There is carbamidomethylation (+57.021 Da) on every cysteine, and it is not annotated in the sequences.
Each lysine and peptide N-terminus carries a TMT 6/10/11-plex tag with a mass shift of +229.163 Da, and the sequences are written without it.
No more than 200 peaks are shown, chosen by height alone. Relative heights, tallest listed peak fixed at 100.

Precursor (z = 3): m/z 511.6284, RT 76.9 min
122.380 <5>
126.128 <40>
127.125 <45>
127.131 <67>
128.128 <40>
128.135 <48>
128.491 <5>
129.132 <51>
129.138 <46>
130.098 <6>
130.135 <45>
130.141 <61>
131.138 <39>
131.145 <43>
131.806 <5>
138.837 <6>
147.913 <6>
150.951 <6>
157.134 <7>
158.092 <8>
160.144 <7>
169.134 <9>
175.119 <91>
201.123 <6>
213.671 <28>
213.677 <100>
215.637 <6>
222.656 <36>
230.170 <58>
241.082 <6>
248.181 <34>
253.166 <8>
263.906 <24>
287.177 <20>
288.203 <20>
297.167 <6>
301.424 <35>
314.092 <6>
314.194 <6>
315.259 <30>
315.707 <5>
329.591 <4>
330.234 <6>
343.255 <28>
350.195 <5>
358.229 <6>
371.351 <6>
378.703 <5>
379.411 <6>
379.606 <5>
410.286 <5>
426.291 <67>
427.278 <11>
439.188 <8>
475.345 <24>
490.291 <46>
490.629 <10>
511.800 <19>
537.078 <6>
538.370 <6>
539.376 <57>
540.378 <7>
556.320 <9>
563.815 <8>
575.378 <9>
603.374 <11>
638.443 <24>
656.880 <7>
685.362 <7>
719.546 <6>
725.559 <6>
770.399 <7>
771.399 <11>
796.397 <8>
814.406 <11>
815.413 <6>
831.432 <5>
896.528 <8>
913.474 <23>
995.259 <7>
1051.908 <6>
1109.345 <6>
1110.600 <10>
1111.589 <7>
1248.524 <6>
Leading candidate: LM(+15.99)LVEEELRR - 99%
Mods: oxidation on M2; Elemental formula: C63[13C]4H118N17[15N]O20S; Mass error: +2.5 ppm; Matched intensity: 66%; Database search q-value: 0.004; Protein match: Ras/Rap GTPase-activating protein SynGAP (Syngap1, F6SEU4); Position in protein: 1263-1272; Species: Mus musculus; Observed mass: 1531.863 Da; Order not fixed by the main ion series: L8-R9
Assigned peaks:
175.119: y1
222.656: y3(2+)
287.177: y4(2+)
831.432: y6
343.255: b1
490.291: b2
603.374: b3
158.092: y1-17
314.194: y2-17
426.291: y3-18
427.278: y3-17
556.320: y4-17
685.362: y5-17
814.406: y6-17
913.474: y7-17
539.376: b3-64
638.443: b4-64
896.528: b6-64
315.259: a1
575.378: a3
230.170: cleaved tag
126.128: reporter ion
127.125: reporter ion
127.131: reporter ion
128.128: reporter ion
128.135: reporter ion
129.132: reporter ion
129.138: reporter ion
130.135: reporter ion
130.141: reporter ion
131.138: reporter ion
131.145: reporter ion
540.378: b3-64+i
815.413: y6-17+i

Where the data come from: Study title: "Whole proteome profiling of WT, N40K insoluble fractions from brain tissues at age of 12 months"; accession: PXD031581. The biological material was derived from Mus musculus. The sample: run type: fraction series; material: hippocampus; time: 12 months of age; extract: RIPA-insoluble fraction (8 M urea, 2% SDS); tmt mix: wild type and N40K transgenic; fraction: 15. Protease for the digest: trypsin. The measurements used Q Exactive HF as the mass spectrometer and HCD for fragmentation.